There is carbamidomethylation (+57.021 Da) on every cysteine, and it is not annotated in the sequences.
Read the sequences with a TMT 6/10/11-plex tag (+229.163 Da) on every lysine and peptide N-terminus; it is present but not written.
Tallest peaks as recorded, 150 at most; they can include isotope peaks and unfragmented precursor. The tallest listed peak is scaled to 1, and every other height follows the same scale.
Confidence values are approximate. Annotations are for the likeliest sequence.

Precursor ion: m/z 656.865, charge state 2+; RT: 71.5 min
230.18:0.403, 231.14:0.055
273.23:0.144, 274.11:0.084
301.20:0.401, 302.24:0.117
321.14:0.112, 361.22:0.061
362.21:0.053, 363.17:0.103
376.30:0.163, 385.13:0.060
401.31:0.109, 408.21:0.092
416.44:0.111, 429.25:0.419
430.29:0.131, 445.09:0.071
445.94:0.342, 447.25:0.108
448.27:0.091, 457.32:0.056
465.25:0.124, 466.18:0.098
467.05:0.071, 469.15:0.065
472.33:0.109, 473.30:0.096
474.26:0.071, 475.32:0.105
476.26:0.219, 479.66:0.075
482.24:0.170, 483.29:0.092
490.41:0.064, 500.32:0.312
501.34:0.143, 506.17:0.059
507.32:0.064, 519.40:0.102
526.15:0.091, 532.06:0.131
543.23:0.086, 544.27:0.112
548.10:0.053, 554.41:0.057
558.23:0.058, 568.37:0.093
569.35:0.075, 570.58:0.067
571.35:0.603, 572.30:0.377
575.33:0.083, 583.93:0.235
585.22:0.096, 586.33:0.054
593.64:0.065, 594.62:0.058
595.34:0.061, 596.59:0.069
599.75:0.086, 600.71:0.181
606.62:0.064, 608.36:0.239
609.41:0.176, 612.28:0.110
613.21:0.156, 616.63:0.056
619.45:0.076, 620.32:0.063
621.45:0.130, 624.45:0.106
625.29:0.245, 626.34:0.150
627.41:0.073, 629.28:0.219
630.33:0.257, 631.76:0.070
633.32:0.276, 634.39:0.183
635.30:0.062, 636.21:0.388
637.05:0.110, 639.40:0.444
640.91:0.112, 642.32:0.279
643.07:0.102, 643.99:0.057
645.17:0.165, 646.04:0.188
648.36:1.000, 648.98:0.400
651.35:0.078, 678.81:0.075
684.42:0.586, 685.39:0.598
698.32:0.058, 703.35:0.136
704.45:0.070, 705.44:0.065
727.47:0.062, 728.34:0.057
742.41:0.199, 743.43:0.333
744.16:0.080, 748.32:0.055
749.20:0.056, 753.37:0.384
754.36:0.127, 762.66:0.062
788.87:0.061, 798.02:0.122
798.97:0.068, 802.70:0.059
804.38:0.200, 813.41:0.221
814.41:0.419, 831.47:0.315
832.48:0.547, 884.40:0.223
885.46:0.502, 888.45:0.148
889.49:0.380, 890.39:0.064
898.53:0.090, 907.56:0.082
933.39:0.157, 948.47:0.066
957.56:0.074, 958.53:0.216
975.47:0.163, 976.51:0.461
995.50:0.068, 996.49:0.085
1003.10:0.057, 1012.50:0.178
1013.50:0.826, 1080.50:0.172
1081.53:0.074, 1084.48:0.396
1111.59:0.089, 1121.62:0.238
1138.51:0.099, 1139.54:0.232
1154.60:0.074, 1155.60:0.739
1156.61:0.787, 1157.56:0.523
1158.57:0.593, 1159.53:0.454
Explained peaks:
m/z 571.35: b4+
m/z 684.42: b5+
m/z 429.25: b2+
m/z 301.20: b1+
m/z 831.47: b6+
m/z 500.32: b3+
m/z 1121.62: b9-NH3+
m/z 884.40: y8+
m/z 813.41: y7+
m/z 629.28: y5+
m/z 958.53: b8-NH3+
m/z 742.41: y6+
m/z 1012.50: y9+
m/z 482.24: y4+
m/z 975.47: b8+
m/z 888.45: b7+
m/z 273.23: a1+
m/z 501.34: b3+ 13C
m/z 430.29: b2+ 13C
m/z 465.25: y4-NH3+
m/z 321.14: y2-NH3+
m/z 401.31: a2+
m/z 472.33: a3+
m/z 1138.51: b9+
m/z 408.21: y3-NH3+
m/z 957.56: b8-H2O+
m/z 995.50: y9-NH3+
m/z 554.41: b4-NH3+
Sequence: AQAALFGSYR
Confidence: 0.99
Alternatives: -
Modified residues: only the fixed ones
Elemental formula: C57[13C]4H94N15[15N]O16
Cleavages seen: 9 of 9
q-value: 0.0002
Protein match: DENN domain-containing protein 1B (DENND1B, Q6P3S1)
Residues: 333-342
Organism: Homo sapiens
Neutral mass: 1311.715 Da

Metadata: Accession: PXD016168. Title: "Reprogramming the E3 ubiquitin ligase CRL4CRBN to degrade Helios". The origin of the sample is Homo sapiens. Recorded for this sample: run type: fraction series; strain: Jurkat; material: cells; health: T-cell acute lymphoblastic leukemia cell line; time: 4 hours; tmt channels: vehicle (DMSO) x3, ALV1 1 µM, ALV2 1 µM; fraction: 1. Protease used: trypsin. Acquired on Orbitrap Fusion Lumos with CID. Fragment m/z values are accurate only to about 0.5.